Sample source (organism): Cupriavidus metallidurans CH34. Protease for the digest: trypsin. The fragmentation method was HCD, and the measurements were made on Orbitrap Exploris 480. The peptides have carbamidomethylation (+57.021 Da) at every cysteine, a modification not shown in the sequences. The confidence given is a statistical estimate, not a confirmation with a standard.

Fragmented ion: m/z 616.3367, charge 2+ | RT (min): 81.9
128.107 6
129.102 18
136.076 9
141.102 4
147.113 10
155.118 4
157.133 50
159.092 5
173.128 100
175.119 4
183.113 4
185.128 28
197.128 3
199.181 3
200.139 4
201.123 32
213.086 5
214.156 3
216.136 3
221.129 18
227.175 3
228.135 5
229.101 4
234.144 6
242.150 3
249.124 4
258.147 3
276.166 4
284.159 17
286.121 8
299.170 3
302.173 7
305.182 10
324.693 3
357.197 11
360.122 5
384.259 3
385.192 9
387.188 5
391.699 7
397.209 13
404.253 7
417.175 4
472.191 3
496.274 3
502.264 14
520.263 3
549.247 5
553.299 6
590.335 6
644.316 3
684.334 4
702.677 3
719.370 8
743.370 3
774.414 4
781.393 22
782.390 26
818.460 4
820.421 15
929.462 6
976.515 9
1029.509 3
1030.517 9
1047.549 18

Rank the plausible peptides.
ALAGVTEWVSAK [0.99]

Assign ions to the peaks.
129.102 -> y1-H2O | 147.113 -> y1 | 157.133 -> a2 | 159.092 -> W immonium | 185.128 -> b2 | 200.139 -> y2-H2O | 201.123 -> y2-NH3 | 228.135 -> internal AGV | 242.150 -> internal LAG | 258.147 -> internal GVT | 305.182 -> y3 | 387.188 -> internal GVTE | 404.253 -> y4 | 417.175 -> internal TEW | 590.335 -> y5 | 719.370 -> y6 | 820.421 -> y7 | 976.515 -> y9 | 1030.517 -> y10-NH3 | 1047.549 -> y10

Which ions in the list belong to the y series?
y1, y3, y4, y5, y6, y7, y9 and y10.

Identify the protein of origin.
Alanine--tRNA ligase (alaS, Q1LQ59), residues 862 to 873.

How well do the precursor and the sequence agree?
A theoretical m/z of 616.3377 puts the error at -1.6 ppm.

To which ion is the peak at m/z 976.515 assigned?
The ion y9 gives the peak at m/z 976.515; it corresponds to the last 9 residues (GVTEWVSAK), charge 1+.